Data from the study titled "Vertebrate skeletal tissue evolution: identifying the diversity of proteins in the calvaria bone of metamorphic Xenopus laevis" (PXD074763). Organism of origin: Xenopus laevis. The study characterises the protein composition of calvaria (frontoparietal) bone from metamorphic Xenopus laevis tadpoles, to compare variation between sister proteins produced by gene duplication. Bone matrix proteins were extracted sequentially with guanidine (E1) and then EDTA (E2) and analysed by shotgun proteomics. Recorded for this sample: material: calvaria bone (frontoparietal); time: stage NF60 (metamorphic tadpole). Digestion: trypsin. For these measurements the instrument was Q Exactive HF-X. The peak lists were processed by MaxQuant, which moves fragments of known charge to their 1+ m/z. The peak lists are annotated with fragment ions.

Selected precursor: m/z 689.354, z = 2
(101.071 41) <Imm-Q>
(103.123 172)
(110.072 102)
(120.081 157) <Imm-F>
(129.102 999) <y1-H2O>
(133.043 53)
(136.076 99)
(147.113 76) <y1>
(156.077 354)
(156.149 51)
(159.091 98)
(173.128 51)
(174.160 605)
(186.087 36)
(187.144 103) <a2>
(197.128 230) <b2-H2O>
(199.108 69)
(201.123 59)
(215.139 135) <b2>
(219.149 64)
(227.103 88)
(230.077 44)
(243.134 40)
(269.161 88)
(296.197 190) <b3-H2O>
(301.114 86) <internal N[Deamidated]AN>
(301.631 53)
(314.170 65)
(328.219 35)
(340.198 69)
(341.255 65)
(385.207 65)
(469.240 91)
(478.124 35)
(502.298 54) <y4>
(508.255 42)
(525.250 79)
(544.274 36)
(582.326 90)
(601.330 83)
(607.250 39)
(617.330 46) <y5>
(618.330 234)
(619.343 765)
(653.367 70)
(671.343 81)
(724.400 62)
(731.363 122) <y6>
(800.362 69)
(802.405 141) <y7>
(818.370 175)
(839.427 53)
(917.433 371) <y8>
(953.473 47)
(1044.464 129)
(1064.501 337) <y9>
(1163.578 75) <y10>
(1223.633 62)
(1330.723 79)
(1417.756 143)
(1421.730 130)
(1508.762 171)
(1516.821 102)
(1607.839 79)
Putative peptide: LTVFN[Deamidated]ANDNQIK
Reliability: 0.99
PTMs: deamidation on N5
Monoisotopic mass: 1376.6936 Da
Intensity explained: 37%
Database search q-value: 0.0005
Protein match: Mimecan (ogn.S, Q66KZ5)
Residues: 182-193
Observed mass: 1376.693 Da
Order taken from the database: L1-T2, N9-I11